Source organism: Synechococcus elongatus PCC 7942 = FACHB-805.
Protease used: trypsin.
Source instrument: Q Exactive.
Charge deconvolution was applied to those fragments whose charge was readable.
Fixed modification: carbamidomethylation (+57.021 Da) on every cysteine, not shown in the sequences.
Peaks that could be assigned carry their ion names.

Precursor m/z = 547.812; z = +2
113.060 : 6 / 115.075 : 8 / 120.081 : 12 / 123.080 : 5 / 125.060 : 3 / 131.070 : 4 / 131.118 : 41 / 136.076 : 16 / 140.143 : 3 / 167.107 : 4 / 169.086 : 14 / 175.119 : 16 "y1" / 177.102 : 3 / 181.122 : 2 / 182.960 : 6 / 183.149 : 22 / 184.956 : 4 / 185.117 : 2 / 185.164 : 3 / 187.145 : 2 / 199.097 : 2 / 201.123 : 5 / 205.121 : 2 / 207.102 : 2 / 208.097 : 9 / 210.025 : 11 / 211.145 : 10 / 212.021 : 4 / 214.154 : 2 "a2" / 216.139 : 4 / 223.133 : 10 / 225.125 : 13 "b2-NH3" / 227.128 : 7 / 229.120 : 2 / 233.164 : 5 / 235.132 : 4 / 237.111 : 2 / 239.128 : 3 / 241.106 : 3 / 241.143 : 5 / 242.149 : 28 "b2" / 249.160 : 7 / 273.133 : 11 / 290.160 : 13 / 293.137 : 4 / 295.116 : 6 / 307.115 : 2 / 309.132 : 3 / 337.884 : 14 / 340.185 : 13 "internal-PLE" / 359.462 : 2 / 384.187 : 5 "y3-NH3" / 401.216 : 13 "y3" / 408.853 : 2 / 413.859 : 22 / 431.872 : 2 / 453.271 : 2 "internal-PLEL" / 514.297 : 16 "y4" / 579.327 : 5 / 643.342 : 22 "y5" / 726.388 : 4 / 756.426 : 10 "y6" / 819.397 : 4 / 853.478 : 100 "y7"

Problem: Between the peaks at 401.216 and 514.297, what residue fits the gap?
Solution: Delta = 113.081; match: leucine or isoleucine (L/I) (residue mass 113.084).

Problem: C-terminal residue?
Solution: R, arginine.

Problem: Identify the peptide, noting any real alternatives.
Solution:
1. LQPLELPER - almost certain, 99%

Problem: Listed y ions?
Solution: y1, y3, y4, y5, y6 and y7.

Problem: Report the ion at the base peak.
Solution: The ion y7 gives the peak at m/z 853.478; it corresponds to the last 7 residues (PLELPER), charge 1+.

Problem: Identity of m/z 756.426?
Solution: The peak at m/z 756.426 is y6: the last 6 residues (LELPER), charge 1+.